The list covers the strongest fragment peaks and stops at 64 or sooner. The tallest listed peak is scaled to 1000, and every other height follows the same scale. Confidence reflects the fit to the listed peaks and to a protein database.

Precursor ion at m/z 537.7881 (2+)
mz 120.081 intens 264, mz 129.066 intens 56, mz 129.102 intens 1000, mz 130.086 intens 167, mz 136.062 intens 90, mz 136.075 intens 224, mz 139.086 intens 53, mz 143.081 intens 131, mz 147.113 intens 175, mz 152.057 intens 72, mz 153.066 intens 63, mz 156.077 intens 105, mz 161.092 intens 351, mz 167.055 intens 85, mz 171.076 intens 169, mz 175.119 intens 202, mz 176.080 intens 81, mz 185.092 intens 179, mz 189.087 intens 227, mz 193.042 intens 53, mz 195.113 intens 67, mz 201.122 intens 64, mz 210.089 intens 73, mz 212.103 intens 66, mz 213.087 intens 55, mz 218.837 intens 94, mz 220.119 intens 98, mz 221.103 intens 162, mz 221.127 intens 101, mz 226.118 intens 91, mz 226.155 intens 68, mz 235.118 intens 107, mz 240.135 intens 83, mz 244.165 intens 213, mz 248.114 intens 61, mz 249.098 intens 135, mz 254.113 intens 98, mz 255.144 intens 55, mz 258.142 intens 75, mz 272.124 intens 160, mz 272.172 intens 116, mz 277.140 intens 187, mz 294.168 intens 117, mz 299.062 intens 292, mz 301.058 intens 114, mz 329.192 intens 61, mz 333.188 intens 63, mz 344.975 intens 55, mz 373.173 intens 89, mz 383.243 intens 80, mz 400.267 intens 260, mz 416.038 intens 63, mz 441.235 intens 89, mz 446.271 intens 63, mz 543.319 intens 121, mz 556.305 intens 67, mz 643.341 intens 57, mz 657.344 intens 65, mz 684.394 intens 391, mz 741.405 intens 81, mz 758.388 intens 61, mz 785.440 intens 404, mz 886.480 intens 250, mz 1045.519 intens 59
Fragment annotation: {"120.081": "immonium F", "129.102": "y1-H2O", "130.086": "y1-NH3", "147.113": "y1", "161.092": "a2", "171.076": "b2-H2O", "189.087": "b2", "226.155": "y2-H2O", "244.165": "y2", "272.124": "b3-H2O", "373.173": "b4-H2O", "383.243": "y3-NH3", "400.267": "y3", "441.235": "int. FHR", "684.394": "y5", "785.440": "y6", "886.480": "y7"}
Best candidate: TSTTFHRPK
Est. probability: 99%
Molecular formula: C47H75N15O14
Theoretical neutral mass: 1073.5618 Da
Explained intensity: 49%
Backbone bonds with an ion: 6 of 8
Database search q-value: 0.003
Observed mass: 1073.562 Da
Order taken from the database: T1-S2, F5-H6

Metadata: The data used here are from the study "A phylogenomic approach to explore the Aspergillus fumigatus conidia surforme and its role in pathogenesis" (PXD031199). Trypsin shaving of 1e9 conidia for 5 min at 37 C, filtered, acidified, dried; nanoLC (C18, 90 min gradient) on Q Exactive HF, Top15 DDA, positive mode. The sample: material: conidial surface peptides (trypsin shaving); medium: potato dextrose agar. The digestion used trypsin. Instrument = Q Exactive HF.